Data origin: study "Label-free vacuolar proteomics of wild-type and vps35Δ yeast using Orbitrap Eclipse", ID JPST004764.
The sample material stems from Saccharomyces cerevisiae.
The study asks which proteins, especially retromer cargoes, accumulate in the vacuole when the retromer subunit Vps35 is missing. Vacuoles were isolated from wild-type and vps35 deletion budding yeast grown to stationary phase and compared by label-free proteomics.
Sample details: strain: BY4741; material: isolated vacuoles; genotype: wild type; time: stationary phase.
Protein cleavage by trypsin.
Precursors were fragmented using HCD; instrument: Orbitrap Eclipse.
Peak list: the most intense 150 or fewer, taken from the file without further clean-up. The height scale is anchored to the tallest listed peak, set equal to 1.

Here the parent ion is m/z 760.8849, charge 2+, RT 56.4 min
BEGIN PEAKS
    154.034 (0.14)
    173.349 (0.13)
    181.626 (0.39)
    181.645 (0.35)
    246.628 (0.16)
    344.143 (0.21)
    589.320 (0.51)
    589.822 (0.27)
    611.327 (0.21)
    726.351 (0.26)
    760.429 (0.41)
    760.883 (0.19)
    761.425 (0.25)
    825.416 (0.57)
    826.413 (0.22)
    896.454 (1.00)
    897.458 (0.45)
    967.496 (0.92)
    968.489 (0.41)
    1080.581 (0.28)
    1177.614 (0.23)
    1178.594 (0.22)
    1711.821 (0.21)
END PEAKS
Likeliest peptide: LDDPLAAVDEHVAR (99%)
Mods: none
Calculated mass: 1519.7631 Da
Precursor error: -5.1 ppm
Bonds covered: 7 of 13
From protein: Metal resistance protein YCF1 (YCF1, P39109)
Precursor neutral mass: 1519.755 Da
Termini: one end was not made by the enzyme
Explained peaks:
344.143  b(3)
589.320  y(11)²⁺
589.822  y(11)²⁺ M+1
611.327  y(5)
726.351  y(6)
760.883  precursor²⁺
825.416  y(7)
826.413  y(7) M+1
896.454  y(8)
897.458  y(8) M+1
967.496  y(9)
1080.581  y(10)
1177.614  y(11)